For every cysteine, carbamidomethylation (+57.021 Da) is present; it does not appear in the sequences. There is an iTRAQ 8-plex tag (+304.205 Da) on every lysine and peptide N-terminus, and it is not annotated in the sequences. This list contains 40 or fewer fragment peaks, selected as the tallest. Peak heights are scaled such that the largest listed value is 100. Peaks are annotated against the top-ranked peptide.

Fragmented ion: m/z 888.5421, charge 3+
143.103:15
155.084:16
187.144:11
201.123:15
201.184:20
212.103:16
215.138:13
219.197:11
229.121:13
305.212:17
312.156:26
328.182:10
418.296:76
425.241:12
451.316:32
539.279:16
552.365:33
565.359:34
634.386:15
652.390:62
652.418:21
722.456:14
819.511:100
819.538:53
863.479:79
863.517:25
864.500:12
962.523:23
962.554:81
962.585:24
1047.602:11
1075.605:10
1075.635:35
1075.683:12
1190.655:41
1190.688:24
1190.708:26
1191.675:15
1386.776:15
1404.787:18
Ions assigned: 451.316 = y_1 | 552.365 = y_2 | 722.456 = y_4 | 819.511 = y_5 | 418.296 = b_1 | 565.359 = b_2 | 652.390 = b_3 | 863.479 = b_5 | 962.554 = b_6 | 1075.635 = b_7 | 1190.688 = b_8 | 1404.787 = b_10 | 634.386 = b_3-H2O | 1386.776 = b_10-H2O | 187.144 = int IT-CO | 212.103 = int PN | 215.138 = int IT | 328.182 = int VLD | 539.279 = int PNVLD | 305.212 = intact tag
Rank 1: IFSPNVLDITLVDLPGITK
How sure: near certain, 99%
Modifications: only the fixed ones
Elemental formula: C110[13C]14H207N27[15N]2O34
Mass error: +10.3 ppm
Matched intensity: 64%
Cleavages seen: 12 of 18

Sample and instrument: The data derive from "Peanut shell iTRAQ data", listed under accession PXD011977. The material is from Arachis hypogaea. Conditions of this sample: run type: fraction series; material: shell; extract: high-pH reversed-phase peptide fraction; itraq channels: mixed treatment conditions. Proteins were proteolysed with trypsin. Data were collected on TripleTOF 5600.